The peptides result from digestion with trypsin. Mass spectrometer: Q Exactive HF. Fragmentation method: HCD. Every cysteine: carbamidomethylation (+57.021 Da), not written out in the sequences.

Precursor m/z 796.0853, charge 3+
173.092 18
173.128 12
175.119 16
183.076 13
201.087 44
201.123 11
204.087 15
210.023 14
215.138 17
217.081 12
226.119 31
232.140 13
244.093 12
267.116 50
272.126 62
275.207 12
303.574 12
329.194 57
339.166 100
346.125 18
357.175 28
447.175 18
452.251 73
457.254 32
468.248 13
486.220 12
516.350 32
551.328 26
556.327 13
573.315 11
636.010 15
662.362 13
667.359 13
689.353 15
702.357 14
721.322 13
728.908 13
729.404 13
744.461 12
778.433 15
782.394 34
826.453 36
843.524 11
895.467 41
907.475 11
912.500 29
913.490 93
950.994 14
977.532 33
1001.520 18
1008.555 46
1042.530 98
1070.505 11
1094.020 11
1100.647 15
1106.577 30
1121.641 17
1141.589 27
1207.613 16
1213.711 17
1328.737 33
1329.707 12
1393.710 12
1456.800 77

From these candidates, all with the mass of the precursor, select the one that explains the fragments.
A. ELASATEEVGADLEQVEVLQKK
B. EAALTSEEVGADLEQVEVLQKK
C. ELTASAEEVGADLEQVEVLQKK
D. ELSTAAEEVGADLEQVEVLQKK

Candidate B.

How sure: secure, 99%
Assigned peaks: a2+ = 173.092, b2-H2O+ = 183.076, b2+ = 201.087, int. GAD = 244.093, b3+ = 272.126, y2+ = 275.207, int. EQV-H2O = 339.166, int. SEE = 346.125, int. EQV = 357.175, int. TSEE = 447.175, b5-H2O+ = 468.248, int. DLEQ = 486.220, y4+ = 516.350, y13++ = 728.908, y13++ M+1 = 729.404, y6+ = 744.461, y14++ = 778.433, y7+ = 843.524, y16++ = 907.475, y17++ = 950.994, y18++ = 1001.520, y10+ = 1213.711, y11+ = 1328.737, y13+ = 1456.800